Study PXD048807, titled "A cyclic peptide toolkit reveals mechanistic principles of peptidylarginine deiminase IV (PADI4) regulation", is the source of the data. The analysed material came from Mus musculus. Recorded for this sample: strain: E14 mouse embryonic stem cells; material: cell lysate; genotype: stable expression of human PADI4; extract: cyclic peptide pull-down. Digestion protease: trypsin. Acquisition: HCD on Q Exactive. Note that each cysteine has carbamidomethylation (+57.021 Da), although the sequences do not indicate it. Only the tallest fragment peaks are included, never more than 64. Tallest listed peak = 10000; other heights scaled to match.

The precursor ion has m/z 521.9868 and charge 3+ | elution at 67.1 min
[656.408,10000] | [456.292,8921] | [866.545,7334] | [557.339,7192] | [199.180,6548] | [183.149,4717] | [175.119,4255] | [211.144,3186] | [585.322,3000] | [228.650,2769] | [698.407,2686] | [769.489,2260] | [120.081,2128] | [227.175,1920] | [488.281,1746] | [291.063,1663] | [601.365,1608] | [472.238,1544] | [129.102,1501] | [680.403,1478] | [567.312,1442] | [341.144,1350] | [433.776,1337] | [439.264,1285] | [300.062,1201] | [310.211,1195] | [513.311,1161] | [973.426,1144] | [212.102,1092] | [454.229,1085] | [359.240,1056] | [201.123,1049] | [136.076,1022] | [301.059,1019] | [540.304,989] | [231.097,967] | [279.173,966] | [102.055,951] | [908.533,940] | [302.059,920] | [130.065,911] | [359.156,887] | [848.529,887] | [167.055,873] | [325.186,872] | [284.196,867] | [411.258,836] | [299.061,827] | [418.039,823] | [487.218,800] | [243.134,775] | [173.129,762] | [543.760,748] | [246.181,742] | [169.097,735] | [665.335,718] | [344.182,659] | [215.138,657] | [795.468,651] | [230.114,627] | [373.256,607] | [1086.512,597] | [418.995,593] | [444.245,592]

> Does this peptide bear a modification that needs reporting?
Modifications to report: none.

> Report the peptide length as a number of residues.
Length: 15 residues.

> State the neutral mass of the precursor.
The m/z less the proton mass (1.00728), all multiplied by 3, is 1562.939 Da.

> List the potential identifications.
LLGATELPIVTPALR
ID confidence: 99%

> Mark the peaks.
102.055 E immonium, 169.097 PA internal, 173.129 VT-CO internal, 175.119 y1, 183.149 LP-CO internal, 199.180 a2, 201.123 VT internal, 211.144 LP internal, 212.102 GAT-H2O internal, 215.138 EL-CO internal, 227.175 b2, 228.650 y4^2, 230.114 GAT internal, 231.097 TE internal, 243.134 EL internal, 279.173 y5^2, 284.196 b3, 310.211 PIV internal, 344.182 TEL internal, 359.156 GATE internal, 359.240 y3, 411.258 PIVT internal, 433.776 y8^2, 439.264 y4-NH3, 456.292 y4, 557.339 y5, 567.312 b6-H2O, 585.322 b6, 656.408 y6, 680.403 b7-H2O, 698.407 b7, 769.489 y7, 848.529 y8-H2O, 866.545 y8

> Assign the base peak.
For m/z 656.408, the assignment is y6: the last 6 residues (VTPALR), charge 1+.

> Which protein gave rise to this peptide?
Importin subunit alpha-1 (Kpna2, P52293), residues 301 to 315.

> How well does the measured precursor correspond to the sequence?
The m/z should be 521.9871 in theory, so the error is -0.6 ppm.

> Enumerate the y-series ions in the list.
y1, y3, y4, y5, y6, y7 and y8.